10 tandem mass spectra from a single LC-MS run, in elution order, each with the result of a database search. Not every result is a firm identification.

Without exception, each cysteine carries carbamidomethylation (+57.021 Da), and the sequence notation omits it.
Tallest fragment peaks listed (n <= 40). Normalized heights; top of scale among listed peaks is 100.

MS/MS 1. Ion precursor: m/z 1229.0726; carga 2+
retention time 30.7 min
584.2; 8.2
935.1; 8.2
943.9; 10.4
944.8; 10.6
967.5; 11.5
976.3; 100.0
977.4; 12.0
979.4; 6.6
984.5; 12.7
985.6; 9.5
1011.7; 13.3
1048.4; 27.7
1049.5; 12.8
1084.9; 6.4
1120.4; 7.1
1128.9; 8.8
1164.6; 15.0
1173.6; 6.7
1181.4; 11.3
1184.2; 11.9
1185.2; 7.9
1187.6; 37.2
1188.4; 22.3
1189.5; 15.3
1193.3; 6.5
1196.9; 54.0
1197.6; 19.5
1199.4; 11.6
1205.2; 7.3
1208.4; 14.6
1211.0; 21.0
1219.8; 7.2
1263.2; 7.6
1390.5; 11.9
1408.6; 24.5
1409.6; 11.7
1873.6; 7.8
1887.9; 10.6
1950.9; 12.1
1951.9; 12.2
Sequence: EAAYAPPASGNQNHP(+15.99)GMYPVSGPK picked at isotope +1 [0.45]; or EAAYAPPASGNQNHPGM(+15.99)YPVSGPK picked at isotope +1 [0.45]
Peak assignments for the leading candidate:
584.2  y6
976.3  y19++
1011.7  y20++ or b11-H2O
1048.4  y10
1049.5  y10 M+1
1128.9  y22++
1219.8  p-H2O++
1390.5  b14-H2O
1408.6  b14
1409.6  b14 M+1
1950.9  y19
1951.9  y19 M+1

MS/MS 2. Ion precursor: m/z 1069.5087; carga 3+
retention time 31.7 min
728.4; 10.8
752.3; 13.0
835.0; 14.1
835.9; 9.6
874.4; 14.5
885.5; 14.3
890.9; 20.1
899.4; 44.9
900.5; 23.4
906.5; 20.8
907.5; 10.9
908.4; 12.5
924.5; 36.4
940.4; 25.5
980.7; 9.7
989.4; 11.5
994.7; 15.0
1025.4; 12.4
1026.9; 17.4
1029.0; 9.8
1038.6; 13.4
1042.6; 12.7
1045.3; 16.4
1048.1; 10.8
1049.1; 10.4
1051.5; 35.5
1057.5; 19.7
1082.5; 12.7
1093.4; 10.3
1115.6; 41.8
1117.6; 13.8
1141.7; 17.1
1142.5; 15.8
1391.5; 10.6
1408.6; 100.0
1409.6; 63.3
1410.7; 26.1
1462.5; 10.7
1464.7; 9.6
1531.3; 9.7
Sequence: ERPPETLTPPPPYGHQPQTGSGESSGTTGDK picked at isotope +1 [0.60]
Peak assignments:
752.3  y8
899.4  b16++
906.5  b8-H2O
907.5  b8-H2O M+1
924.5  b8
1025.4  y11
1082.5  y12
1093.4  y22++
1141.7  y23++
1408.6  y15
1409.6  y15 M+1

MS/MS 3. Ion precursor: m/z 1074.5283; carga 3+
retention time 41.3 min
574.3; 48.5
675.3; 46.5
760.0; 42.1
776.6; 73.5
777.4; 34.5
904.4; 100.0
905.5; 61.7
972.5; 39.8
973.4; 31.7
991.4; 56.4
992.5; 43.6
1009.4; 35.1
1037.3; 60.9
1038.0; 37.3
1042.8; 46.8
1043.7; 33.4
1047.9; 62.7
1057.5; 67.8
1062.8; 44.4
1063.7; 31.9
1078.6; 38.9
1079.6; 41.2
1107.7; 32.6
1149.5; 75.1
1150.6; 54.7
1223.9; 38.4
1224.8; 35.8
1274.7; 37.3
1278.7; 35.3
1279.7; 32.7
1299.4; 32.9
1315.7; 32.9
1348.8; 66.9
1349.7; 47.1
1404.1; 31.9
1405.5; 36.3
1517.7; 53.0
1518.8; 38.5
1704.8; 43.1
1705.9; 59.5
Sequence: TAQ(+0.98)IIVNNEHPQQETPAAEASSGATTGTVAAR [0.40]; or TAQIIVNN(+0.98)EHPQQETPAAEASSGATTGTVAAR [0.15]; or TAQIIVN(+0.98)NEHPQQETPAAEASSGATTGTVAAR [0.15]; or TAQIIVNNEHPQQ(+0.98)ETPAAEASSGATTGTVAAR [0.10]
Peak assignments for the leading candidate:
574.3  y6
675.3  y7
776.6  y8
777.4  y8 M+1
904.4  y10
905.5  y10 M+1
972.5  b18++
991.4  y11
992.5  y11 M+1
1037.3  b19++
1078.6  y12
1149.5  y13
1150.6  y13 M+1
1223.9  b24++
1278.7  y14
1279.7  y14 M+1
1349.7  y15
1404.1  y28++ or b28++
1517.7  y17
1518.8  y17 M+1
1704.8  b15

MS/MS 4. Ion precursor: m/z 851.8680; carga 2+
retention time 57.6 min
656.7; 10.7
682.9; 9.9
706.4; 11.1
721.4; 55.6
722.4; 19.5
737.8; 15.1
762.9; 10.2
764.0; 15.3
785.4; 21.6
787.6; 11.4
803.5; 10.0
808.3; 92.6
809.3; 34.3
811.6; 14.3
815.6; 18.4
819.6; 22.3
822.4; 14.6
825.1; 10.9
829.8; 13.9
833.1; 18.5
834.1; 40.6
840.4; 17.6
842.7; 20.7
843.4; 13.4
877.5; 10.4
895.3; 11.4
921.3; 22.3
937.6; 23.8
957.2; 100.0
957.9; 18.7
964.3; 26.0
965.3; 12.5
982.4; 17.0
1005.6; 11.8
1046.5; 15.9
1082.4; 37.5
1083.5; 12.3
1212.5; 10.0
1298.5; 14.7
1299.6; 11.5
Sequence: not identified

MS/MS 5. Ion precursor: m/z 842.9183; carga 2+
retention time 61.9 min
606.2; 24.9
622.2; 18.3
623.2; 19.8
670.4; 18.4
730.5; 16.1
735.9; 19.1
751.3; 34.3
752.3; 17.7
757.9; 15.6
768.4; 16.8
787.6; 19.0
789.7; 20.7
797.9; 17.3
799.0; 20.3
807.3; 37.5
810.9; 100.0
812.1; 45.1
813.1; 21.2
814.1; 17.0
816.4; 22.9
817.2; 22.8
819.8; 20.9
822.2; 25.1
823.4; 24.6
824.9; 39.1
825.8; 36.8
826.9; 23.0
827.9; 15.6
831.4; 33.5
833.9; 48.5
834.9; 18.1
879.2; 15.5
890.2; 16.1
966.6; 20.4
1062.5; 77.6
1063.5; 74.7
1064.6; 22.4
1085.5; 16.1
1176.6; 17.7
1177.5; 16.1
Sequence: VN(+0.98)M(+15.99)FNPTLEAQYIK [0.60]; or VNM(+15.99)FN(+0.98)PTLEAQYIK [0.05]
Peak assignments for the leading candidate:
606.2  b5-NH3
622.2  y5
623.2  b5
735.9  y12++
751.3  y6
752.3  y6 M+1
833.9  p-H2O++
1062.5  y9
1176.6  y10
1177.5  y10 M+1

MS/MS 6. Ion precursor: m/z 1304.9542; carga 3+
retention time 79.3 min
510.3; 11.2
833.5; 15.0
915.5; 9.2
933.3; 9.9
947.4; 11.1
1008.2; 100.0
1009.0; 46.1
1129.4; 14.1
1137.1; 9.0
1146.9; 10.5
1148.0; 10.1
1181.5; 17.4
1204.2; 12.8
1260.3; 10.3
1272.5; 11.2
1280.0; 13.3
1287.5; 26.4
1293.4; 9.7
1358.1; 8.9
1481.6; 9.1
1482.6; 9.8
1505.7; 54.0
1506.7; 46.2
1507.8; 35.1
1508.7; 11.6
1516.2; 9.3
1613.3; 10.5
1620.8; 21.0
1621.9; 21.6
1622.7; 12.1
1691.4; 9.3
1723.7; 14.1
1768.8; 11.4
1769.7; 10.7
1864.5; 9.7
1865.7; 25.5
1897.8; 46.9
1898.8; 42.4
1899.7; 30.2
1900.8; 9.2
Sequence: SPPNAGYLVMVSHGASAEEPPSLDPVQSFSQEAVNSGR picked at isotope +1 [0.45]; or SPPNAGYLVMVSHGASAEEPPSLDPVQ(+0.98)SFSQEAVNSGR [0.10]; or SPPN(+0.98)AGYLVMVSHGASAEEPPSLDPVQSFSQEAVNSGR [0.10]
Peak assignments for the leading candidate:
947.4  y9
1008.2  y19++
1129.4  b11
1137.1  y21++
1146.9  b23++
1181.5  y11
1204.2  b24++
1280.0  y25++
1481.6  b15
1505.7  y14
1506.7  y14 M+1
1613.3  y31++
1620.8  y15
1621.9  y15 M+1
1723.7  y33++
1768.8  b18
1769.7  b18 M+1
1864.5  y36++
1897.8  b19
1898.8  b19 M+1

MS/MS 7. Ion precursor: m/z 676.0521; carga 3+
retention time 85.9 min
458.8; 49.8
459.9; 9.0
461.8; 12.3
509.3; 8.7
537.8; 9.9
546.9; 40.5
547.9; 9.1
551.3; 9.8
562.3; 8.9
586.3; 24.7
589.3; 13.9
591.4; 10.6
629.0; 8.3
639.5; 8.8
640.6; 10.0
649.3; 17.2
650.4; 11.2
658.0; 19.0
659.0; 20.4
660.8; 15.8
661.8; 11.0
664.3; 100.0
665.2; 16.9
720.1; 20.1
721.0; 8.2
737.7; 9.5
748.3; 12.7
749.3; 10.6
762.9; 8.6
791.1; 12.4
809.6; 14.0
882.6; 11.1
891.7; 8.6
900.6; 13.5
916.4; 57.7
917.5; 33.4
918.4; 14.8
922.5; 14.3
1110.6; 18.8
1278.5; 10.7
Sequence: LIIGQNGILSTPAVSCIIR(+0.98) [0.40]
Peak assignments:
458.8  y8++
461.8  b9++
509.3  y9++
546.9  b11-H2O++
562.3  y4
649.3  y5
748.3  y6
809.6  b8
900.6  y17++
916.4  y8
917.5  y8 M+1
922.5  b9
1110.6  b11

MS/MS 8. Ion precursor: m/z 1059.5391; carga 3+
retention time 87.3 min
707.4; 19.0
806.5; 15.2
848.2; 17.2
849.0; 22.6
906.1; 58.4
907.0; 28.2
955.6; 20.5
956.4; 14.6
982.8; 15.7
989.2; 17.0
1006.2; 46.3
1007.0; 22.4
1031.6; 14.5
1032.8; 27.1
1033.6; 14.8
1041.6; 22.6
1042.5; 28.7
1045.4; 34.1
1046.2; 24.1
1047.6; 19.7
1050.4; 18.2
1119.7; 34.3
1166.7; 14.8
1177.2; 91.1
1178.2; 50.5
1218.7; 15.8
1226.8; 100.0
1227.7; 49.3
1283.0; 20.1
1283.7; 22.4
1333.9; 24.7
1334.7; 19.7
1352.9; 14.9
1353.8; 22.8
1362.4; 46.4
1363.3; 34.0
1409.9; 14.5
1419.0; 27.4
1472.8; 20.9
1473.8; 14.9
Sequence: VIQLGTLVDNLTVDPATGDILAGCHPN(+0.98)PM(+15.99)K [0.40]
Peak assignments:
707.4  b7-H2O
806.5  b8-H2O
848.2  y16++
906.1  y17++
955.6  y18++
1006.2  y19++
1119.7  y21++
1166.7  b11
1177.2  y22++
1226.8  y23++
1283.0  y24++
1333.9  y25++
1362.4  y26++
1419.0  y27++

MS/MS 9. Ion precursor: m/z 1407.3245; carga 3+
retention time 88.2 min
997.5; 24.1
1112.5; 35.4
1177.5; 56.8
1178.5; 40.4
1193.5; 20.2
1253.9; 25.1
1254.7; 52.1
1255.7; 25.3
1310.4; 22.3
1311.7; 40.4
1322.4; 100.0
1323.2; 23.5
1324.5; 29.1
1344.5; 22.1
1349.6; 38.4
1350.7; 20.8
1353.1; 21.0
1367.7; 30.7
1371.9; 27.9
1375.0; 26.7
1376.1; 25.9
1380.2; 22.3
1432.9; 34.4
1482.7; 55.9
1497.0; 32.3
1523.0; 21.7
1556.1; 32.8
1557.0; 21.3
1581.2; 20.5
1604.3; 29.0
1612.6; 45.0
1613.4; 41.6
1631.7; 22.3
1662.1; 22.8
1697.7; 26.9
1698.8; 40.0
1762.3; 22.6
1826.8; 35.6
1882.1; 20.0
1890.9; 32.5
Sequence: TPEIQEEAVLM(+15.99)VLEN(+0.98)GQVSAEESKIEGDGEQDMEEIAR [0.25]; or TPEIQEEAVLM(+15.99)VLENGQVSAEESKIEGDGEQ(+0.98)DMEEIAR [0.10]
Peak assignments for the leading candidate:
997.5  b9
1177.5  y10
1178.5  y10 M+1
1253.9  y23++
1311.7  y24++
1349.6  y12
1350.7  y12 M+1
1371.9  b25++
1432.9  y26++
1556.1  y28++
1612.6  y29++
1662.1  y30++
1697.7  y31++
1762.3  y32++

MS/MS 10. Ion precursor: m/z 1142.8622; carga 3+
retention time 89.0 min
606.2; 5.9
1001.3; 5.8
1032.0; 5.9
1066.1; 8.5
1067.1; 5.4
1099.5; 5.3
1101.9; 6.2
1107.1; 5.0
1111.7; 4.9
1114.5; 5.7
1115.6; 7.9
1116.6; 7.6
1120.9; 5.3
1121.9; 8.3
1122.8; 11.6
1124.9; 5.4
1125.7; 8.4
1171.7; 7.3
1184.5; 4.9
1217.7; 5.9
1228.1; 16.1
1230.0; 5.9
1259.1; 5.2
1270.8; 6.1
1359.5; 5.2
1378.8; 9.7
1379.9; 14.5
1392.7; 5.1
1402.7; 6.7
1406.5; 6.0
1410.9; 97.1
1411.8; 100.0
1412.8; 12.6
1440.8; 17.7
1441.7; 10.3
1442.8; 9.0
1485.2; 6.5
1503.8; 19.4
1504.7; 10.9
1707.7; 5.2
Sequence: FSDAGQPM(+15.99)SFVLEFHFEPNDYFTNEVLTK picked at isotope +1 [0.60]; or FSDAGQPM(+15.99)SFVLEFHFEPN(+0.98)DYFTNEVLTK [0.10]; or FSDAGQ(+0.98)PM(+15.99)SFVLEFHFEPNDYFTNEVLTK [0.05]
Peak assignments for the leading candidate:
606.2  b6
1001.3  y16++
1114.5  y9
1121.9  y18++
1171.7  y19++
1410.9  y23++
1440.8  y12
1441.7  y12 M+1

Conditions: Source species: Mus musculus. Sample details: material: aortic arch; genotype: Ldlr knockout; medium: high-fat diet; time: 15 weeks of treatment; treatment: control antisense oligonucleotide (ASO-CT). The enzyme used for digestion was trypsin. Setup: Orbitrap Fusion Lumos, CID. The fragment scans are low resolution (about ±0.5 m/z).